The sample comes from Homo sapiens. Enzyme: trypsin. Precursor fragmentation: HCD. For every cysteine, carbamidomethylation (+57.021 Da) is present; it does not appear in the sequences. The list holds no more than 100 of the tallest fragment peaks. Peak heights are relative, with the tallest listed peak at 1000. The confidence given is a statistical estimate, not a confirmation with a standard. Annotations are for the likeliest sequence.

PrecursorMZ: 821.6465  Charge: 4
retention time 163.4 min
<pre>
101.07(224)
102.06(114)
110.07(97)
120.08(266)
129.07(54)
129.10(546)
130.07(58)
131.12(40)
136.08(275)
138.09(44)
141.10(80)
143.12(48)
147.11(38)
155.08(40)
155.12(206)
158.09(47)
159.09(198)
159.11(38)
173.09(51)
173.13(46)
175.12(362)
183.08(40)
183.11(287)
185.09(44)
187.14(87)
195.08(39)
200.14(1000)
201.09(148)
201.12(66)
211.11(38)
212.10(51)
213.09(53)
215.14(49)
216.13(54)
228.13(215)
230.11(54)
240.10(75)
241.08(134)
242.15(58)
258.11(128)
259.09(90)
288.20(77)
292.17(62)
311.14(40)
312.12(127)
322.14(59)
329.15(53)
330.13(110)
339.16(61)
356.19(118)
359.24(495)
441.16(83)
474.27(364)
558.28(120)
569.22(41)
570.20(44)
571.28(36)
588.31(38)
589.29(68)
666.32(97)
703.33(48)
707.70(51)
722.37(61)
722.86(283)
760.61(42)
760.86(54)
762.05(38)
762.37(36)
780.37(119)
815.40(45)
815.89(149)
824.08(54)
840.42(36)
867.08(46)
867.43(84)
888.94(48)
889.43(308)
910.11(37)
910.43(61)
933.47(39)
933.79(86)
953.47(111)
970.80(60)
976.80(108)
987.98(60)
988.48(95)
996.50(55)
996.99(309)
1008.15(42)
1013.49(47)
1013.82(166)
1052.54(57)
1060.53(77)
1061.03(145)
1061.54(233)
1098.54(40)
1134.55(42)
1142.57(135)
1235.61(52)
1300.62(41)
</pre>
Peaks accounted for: 175.12 (y1 +R), 288.20 (y2 +L), 359.24 (y3 +A), 474.27 (y4 +D), 589.29 (y5 +N[Deamidated]), 703.33 (y6 +N), 558.28 (y10^2+), 666.32 (y12^2+ +SE), 722.86 (y13^2+ +L), 780.37 (y14^2+ +D), 815.89 (y15^2+ +A), 889.43 (y16^2+ +F), 953.47 (y17^2+ +K), 996.99 (y18^2+ +S), 1061.03 (y19^2+ +K), 707.70 (y19^3+), 1142.57 (y20^2+ +Y), 762.05 (y20^3+), 1235.61 (y21^2+ +W), 824.08 (y21^3+), 867.08 (y22^3+ +E), 910.11 (y23^3+ +E), 933.79 (y24^3+ +A), 976.80 (y25^3+ +E), 228.13 (b2 +NL), 356.19 (b3 +Q), 158.09 (y1-NH3), 1098.54 (y10-NH3), 987.98 (y18-H2O^2+), 988.48 (y18-NH3^2+), 211.11 (b2-NH3), 339.16 (b3-NH3), 200.14 (a2), 173.09 (int. EA-CO), 173.13 (int. LS-CO), 183.08 (int. EA-H2O), 183.11 (int. LS-H2O), 201.09 (int. EA), 201.12 (int. LS), 216.13 (int. KS), 230.11 (int. QE-CO), 240.10 (int. QE-H2O), 241.08 (int. EE-H2O), 242.15 (int. LQ), 258.11 (int. QE), 259.09 (int. EE), 292.17 (int. YK), 311.14 (int. QEA-H2O), 312.12 (int. EAE-H2O), 329.15 (int. QEA), 330.13 (int. EAE), 101.07 (immonium Q), 102.06 (immonium E), 120.08 (immonium F), 136.08 (immonium Y), 159.09 (immonium W), 1061.54 (y19^2+ isotope)
Interpretation: NLQEAEEWYKSKFADLSEAANRNN[Deamidated]DALR, leaning, 70% / NLQEAEEWYKSKFADLSEAANRN[Deamidated]NDALR, doubtful, 25%
The fragments leave the site open.
Protein match: Vimentin (VIM, P08670)
Position in protein: 283-310
Observed mass: 3282.557 Da